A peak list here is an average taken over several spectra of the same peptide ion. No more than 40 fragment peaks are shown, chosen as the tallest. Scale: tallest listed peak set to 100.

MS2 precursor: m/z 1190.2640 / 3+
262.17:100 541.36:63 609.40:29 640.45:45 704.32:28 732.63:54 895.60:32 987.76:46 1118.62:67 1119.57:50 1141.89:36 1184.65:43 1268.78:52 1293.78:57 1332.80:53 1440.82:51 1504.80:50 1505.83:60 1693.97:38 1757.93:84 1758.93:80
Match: M(+15.99)NPLVSVLHLYDVVNTPGVTADVSHM(+15.99)DTSAVVR
Conf.: tentative
Fragment ions: 262.17 (b_2), 609.40 (y_11^2+), 640.45 (b_6-H2O), 1118.62 (y_10), 1119.57 (y_10 iso1), 1184.65 (p-H2O^3+), 1332.80 (y_12), 1504.80 (y_14), 1693.97 (b_15-NH3), 1757.93 (y_17), 1758.93 (y_17 iso1)

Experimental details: This sample is of Zea mays origin. Fragmentation = HCD. The fragment scans are low resolution (about ±0.5 m/z).